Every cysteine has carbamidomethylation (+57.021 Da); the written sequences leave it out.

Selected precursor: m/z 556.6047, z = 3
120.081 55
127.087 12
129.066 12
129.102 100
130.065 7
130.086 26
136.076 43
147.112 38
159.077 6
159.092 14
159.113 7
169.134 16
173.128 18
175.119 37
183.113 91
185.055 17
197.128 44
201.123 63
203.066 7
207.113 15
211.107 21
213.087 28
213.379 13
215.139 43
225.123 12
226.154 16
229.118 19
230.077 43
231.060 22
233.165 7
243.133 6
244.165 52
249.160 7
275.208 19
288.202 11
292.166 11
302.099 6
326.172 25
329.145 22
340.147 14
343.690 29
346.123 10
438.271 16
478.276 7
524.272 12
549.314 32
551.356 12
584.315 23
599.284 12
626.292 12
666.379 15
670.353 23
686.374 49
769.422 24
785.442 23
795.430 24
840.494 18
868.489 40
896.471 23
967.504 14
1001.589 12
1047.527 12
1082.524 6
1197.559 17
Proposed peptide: EVEIDDATEDLYKK, confident, 99%
PTMs: none
Calculated monoisotopic mass: 1666.7938 Da
Precursor error: -0.9 ppm
Bonds covered: 11 of 13
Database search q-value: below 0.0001
Organism: Dreissena polymorpha
Assigned peaks: y1 147.11 | y2 275.21 | y3 438.27 | y4 551.36 | y5 666.38 | y6 795.43 | y7 896.47 | y8 967.50 | y9 1082.52 | y10 1197.56 | y10++ 599.28 | b2 229.12 | y1-H2O 129.10 | y1-NH3 130.09 | b2-H2O 211.11 | b3-H2O 340.15 | a2 201.12 | DDA internal 302.10 | TED internal 346.12 | imm. Y 136.08
Another precursor seems to contribute: DNVVHAVFGR (2+, m/z 557.29): y1 175.12 | b2 230.08 | b3 329.15 | y4 478.28 | y5 549.31 | y6 686.37 | y7 785.44

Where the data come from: Material from Dreissena polymorpha was analysed. The peptides come from proteins digested with trypsin. Measurements were performed with Q Exactive as the instrument.